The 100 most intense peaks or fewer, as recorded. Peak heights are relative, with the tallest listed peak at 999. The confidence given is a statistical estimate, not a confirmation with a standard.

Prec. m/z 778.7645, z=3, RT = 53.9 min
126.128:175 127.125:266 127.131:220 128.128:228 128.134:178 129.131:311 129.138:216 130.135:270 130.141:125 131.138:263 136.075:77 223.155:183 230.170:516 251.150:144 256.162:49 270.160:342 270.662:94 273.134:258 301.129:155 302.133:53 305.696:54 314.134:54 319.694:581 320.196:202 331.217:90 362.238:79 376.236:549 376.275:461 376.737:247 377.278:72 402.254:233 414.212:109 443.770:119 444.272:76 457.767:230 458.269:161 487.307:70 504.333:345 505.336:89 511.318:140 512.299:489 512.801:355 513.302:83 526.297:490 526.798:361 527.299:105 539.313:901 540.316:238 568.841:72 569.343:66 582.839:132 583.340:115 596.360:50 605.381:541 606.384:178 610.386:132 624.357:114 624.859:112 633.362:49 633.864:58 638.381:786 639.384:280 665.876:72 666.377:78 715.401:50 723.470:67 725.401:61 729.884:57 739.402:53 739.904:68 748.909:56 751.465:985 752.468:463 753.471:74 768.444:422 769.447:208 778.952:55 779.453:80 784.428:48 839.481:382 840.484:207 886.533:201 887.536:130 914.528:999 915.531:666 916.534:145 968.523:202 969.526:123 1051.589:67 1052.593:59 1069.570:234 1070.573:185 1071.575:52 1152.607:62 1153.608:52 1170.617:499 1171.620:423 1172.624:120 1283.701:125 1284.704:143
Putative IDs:
1) [TMT6plex]-TAHVLYHITTEAYTQK[TMT6plex] - 99%
Mods: a TMT 6/10/11-plex tag on the N-terminus and a TMT 6/10/11-plex tag on K16
Formula: C101[13C]8H170N24[15N]2O30
Precursor mass error: -2.9 ppm
Cleavages seen: 15 of 15
Protein's organism: Drosophila melanogaster
Measured neutral mass: 2333.272 Da
Order not shown by the fragments: none
Peak annotations:
376.275: y1 +K[TMT6plex]
504.333: y2 +Q
605.381: y3 +T
768.444: y4 +Y
839.481: y5 +A
968.523: y6 +E
1069.570: y7 +T
1170.617: y8 +T
1283.701: y9 +I
331.217: b1 +[TMT6plex]-T
402.254: b2 +A
539.313: b3 +H
270.160: b3^2
638.381: b4 +V
319.694: b4^2
751.465: b5 +L
376.236: b5^2
914.528: b6 +Y
457.767: b6^2
1051.589: b7 +H
526.297: b7^2
582.839: b8^2 +I
633.362: b9^2 +T
487.307: y2-17
1152.607: y8-18
624.357: b9-18^2
739.402: b11-18^2
511.318: a3
610.386: a4
723.470: a5
886.533: a6
223.155: internal-HI-28
251.150: internal-HI
273.134: internal-YH-28
301.129: internal-YH
302.133: internal-TEA
414.212: internal-LYH
527.299: internal-LYHI
136.075: imm Y
230.170: cleaved tag
126.128: tag reporter
127.125: tag reporter
127.131: tag reporter
128.128: tag reporter
128.134: tag reporter
129.131: tag reporter
129.138: tag reporter
130.135: tag reporter
130.141: tag reporter
131.138: tag reporter
270.662: b3^2 iso1
320.196: b4^2 iso1
376.737: b5^2 iso1
377.278: y1 iso1
458.269: b6^2 iso1
505.336: y2 iso1
526.798: b7^2 iso1
540.316: b3 iso1
583.340: b8^2 iso1
606.384: y3 iso1
624.859: b9-18^2 iso1
633.864: b9^2 iso1
639.384: b4 iso1
739.904: b11-18^2 iso1
752.468: b5 iso1
753.471: b5 iso2
769.447: y4 iso1
840.484: y5 iso1
887.536: a6 iso1
915.531: b6 iso1
916.534: b6 iso2
969.526: y6 iso1
1052.593: b7 iso1
1070.573: y7 iso1
1071.575: y7 iso2
1153.608: y8-18 iso1
1171.620: y8 iso1
1172.624: y8 iso2
1284.704: y9 iso1

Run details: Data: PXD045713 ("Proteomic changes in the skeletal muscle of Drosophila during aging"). The biological source of the sample is Drosophila melanogaster. Thoraces (50 per sample) homogenised in 8 M urea, LysC/trypsin digestion, TMT 10-plex labelling, pooled, basic pH reverse-phase fractionation, acidic pH C18 nanoLC-MS/MS on Orbitrap Fusion, data-dependent HCD. Conditions of this sample: run type: fraction series; strain: w1118; material: thorax (skeletal muscle), male; mixed conditions: age 1 week and 8 weeks; fraction: 4. Digestion of the proteins employed trypsin. The fragmentation method was HCD, and the measurements were made on Orbitrap Fusion.